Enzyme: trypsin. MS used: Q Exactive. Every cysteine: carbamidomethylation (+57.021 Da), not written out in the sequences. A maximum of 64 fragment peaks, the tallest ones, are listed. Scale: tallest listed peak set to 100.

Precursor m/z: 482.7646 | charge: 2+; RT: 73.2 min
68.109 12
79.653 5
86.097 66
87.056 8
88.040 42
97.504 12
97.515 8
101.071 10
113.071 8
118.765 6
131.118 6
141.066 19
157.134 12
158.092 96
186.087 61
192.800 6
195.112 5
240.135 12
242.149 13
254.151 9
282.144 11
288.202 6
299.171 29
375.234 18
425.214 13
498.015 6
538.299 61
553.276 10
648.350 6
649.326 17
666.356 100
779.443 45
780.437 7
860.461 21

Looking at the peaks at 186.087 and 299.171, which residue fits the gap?
The gap is 113.084, which matches leucine or isoleucine (L/I), residue mass 113.084.

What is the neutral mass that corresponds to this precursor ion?
963.515 Da, the result of (m/z minus 1.00728) times 2.

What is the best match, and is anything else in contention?
NALQYSRI
Est. probability: 0.99

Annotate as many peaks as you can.
* 86.097 = Imm-L/I
* 87.056 = a1
* 101.071 = Imm-Q
* 158.092 = a2
* 186.087 = b2
* 242.149 = internal LQ
* 282.144 = b3-NH3
* 288.202 = y2
* 299.171 = b3
* 375.234 = y3
* 538.299 = y4
* 648.350 = y5-H2O
* 649.326 = y5-NH3
* 666.356 = y5
* 779.443 = y6